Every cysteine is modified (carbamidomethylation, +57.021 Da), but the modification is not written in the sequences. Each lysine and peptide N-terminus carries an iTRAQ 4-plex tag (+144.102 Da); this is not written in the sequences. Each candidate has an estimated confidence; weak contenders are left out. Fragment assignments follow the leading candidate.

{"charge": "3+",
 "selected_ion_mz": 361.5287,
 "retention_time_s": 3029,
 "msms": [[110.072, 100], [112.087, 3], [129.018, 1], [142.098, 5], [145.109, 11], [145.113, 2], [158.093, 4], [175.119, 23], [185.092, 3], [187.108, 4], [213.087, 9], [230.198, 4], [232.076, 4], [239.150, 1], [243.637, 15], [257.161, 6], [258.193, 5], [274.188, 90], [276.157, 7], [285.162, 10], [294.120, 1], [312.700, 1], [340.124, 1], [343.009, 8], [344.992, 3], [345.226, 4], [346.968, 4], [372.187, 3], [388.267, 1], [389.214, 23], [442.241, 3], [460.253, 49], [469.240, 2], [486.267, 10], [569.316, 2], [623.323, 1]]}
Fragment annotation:
110.072: immonium H
274.188: y2
460.253: b3
175.119: y1
389.214: y3
243.637: y4 2+
145.109: tag ion
486.267: y4
213.087: internal-PD
257.161: y2-NH3
258.193: b1
345.226: b2
158.093: y1-NH3
230.198: a1
112.087: immonium R-NH3
185.092: internal-PD-CO
442.241: b3-H2O
372.187: y3-NH3
469.240: y4-NH3
623.323: y5
340.124: internal-SDH
Interpretation: LSDHPDVR
P(correct): 0.99
Formula: C43[13C]3H75N14[15N]O15
Mass error: +0.4 ppm
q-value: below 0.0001
Protein: Cytosolic 10-formyltetrahydrofolate dehydrogenase (Aldh1l1, Q8R0Y6)
Protein positions: 637-644
Measured neutral mass: 1081.564 Da

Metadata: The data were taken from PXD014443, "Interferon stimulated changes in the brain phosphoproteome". Sample species: Mus musculus. Recorded for this sample: material: primary astrocytes; extract: singly phosphorylated peptides; fraction: 2. enzyme=trypsin. Spectra from Q Exactive.